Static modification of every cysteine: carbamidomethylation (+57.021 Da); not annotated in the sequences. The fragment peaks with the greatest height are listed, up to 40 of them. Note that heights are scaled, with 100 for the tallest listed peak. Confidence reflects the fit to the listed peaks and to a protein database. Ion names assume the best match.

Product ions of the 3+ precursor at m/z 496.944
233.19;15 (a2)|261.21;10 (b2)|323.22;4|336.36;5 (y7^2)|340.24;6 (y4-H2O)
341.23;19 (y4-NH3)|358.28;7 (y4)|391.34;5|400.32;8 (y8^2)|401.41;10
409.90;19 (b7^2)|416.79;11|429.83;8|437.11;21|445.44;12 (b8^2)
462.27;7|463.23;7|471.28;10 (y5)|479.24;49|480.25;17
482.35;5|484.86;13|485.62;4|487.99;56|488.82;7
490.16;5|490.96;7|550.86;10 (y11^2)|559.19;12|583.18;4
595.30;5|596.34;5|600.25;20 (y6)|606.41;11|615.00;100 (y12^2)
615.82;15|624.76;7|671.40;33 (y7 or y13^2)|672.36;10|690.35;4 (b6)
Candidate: FLKPFGQAELGGPK (prob. 99%)
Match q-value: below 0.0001
Observed mass: 1487.810 Da
Order taken from the database: F1-L2, P4-G6, G11-K14

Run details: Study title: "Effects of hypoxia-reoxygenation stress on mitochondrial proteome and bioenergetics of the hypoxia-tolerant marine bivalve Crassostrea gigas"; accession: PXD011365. Species: Magallana gigas. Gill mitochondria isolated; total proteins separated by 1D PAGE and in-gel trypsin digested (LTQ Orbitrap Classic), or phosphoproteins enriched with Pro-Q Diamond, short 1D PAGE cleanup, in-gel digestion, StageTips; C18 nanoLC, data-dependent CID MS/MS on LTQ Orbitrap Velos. Peptides were produced with trypsin as the protease. Fragments were measured at unit resolution, so match them within 0.5 m/z.